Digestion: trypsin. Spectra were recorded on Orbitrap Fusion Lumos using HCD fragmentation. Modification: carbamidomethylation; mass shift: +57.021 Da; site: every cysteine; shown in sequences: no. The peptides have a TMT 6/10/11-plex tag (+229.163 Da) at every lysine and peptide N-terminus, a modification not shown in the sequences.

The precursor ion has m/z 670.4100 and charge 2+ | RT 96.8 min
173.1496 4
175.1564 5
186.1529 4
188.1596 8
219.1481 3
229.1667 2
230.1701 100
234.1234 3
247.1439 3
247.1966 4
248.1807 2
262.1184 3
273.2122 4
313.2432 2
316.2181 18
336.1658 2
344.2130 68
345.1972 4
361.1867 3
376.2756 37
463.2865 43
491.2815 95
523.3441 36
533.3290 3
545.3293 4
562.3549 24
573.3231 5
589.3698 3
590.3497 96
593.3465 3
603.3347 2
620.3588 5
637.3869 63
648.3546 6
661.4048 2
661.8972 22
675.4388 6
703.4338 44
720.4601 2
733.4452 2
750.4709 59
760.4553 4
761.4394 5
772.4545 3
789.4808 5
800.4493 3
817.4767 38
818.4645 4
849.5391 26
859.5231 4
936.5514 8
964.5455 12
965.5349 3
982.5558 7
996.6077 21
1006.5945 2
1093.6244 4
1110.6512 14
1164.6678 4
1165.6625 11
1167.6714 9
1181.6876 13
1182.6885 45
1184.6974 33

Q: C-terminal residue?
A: The residue is lysine (K).

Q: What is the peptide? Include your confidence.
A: NFVINFK (prob. 99%)

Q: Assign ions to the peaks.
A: 230.1701 tag ion | 590.3497 b3 | 491.2815 b2 | 344.2130 b1 | 637.3869 y3 | 750.4709 y4 | 703.4338 b4 | 463.2865 a2 | 817.4767 b5 | 376.2756 y1 | 523.3441 y2 | 849.5391 y5 | 562.3549 a3 | 661.8972 precursor-17^2 | 996.6077 y6 | 316.2181 a1 | 964.5455 b6 | 936.5514 a6 | 675.4388 a4 | 620.3588 y3-17 | 789.4808 a5 | 573.3231 b3-17 | 262.1184 int NF | 247.1439 int FV | 800.4493 b5-17 | 219.1481 int FV-28 | 234.1234 int NF-28 | 661.4048 precursor-18^2 | 733.4452 y4-17

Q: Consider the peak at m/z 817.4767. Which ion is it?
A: The peak at m/z 817.4767 is the ion b5, which here means the first 5 residues (NFVIN), charge 1+.

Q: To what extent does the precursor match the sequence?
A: The expected m/z is 670.4106, making the error -0.8 ppm.

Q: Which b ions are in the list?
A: b1, b2, b3, b4, b5 and b6.

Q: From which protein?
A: Galectin-4 (Lgals4, Q8K419), residues 224 to 230.